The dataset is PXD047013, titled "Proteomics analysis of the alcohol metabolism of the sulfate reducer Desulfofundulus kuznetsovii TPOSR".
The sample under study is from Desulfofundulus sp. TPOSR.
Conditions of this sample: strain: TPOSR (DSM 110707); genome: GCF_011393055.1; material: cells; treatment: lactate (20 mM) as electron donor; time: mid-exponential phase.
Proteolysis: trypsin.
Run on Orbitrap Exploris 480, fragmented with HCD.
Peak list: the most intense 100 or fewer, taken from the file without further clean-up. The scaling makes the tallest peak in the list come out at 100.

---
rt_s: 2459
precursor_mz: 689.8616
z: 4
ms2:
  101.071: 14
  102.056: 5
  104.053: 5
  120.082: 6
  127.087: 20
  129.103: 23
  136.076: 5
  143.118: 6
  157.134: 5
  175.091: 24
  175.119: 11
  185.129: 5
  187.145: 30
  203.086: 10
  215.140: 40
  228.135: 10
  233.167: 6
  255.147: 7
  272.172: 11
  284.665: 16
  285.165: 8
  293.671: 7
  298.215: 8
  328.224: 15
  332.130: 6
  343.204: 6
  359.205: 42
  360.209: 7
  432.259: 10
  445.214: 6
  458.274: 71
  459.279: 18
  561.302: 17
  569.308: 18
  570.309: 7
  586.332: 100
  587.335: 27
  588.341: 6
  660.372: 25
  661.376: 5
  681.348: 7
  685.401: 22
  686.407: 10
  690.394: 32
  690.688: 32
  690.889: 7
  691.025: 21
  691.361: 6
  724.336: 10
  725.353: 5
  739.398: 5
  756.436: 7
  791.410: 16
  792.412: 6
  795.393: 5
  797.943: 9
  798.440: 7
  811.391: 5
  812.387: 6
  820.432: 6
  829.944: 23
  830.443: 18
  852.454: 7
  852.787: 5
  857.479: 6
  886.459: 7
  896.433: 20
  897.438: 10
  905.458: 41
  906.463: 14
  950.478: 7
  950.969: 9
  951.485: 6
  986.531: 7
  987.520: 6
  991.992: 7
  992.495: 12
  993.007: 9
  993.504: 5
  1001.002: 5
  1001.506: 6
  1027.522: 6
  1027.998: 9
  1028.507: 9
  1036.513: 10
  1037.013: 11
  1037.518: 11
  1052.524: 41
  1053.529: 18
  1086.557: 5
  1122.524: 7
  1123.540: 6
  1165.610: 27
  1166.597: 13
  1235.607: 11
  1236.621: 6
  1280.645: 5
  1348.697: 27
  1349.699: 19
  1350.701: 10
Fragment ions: 175.119 [y1] | 272.172 [y2] | 359.205 [y3] | 458.274 [y4] | 586.332 [y5] | 293.671 [y5^2+] | 685.401 [y6] | 343.204 [y6^2+] | 756.436 [y7] | 857.479 [y8] | 986.531 [y9] | 1280.645 [y11] | 203.086 [b2] | 332.130 [b3] | 445.214 [b4] | 681.348 [b6] | 795.393 [b7] | 896.433 [b8] | 1122.524 [b10] | 1235.607 [b11] | 1348.697 [b12] | 820.432 [b14^2+] | 950.478 [b16^2+] | 1001.002 [b17^2+] | 1036.513 [b18^2+] | 255.147 [y2-NH3] | 569.308 [y5-NH3] | 284.665 [y5-H2O^2+] | 739.398 [y7-NH3] | 991.992 [b17-H2O^2+] | 992.495 [b17-NH3^2+] | 1027.522 [b18-H2O^2+] | 1027.998 [b18-NH3^2+] | 175.091 [a2] | 228.135 [VQ internal] | 101.071 [imm Q] | 102.056 [imm E] | 104.053 [imm M] | 136.076 [imm Y] | 285.165 [y5-H2O^2+ isotope] | 360.209 [y3 isotope] | 459.279 [y4 isotope] | 570.309 [y5-NH3 isotope] | 587.335 [y5 isotope] | 588.341 [y5 2nd isotope] | 686.407 [y6 isotope] | 897.438 [b8 isotope] | 1001.506 [b17^2+ isotope] | 1028.507 [b18-NH3^2+ isotope] | 1037.013 [b18^2+ isotope] | 1037.518 [b18^2+ 2nd isotope] | 1236.621 [b11 isotope] | 1349.699 [b12 isotope] | 1350.701 [b12 2nd isotope]
Match: AMEIVHNTPELLKYMETAVQVSPR
Probability correct: 0.99
Modified residues: none
Molecular formula: C121H198N32O37S2
Monoisotopic mass: 2755.4037 Da
Precursor error: +4.9 ppm
Backbone bonds with an ion: 20 of 23
Observed mass: 2755.417 Da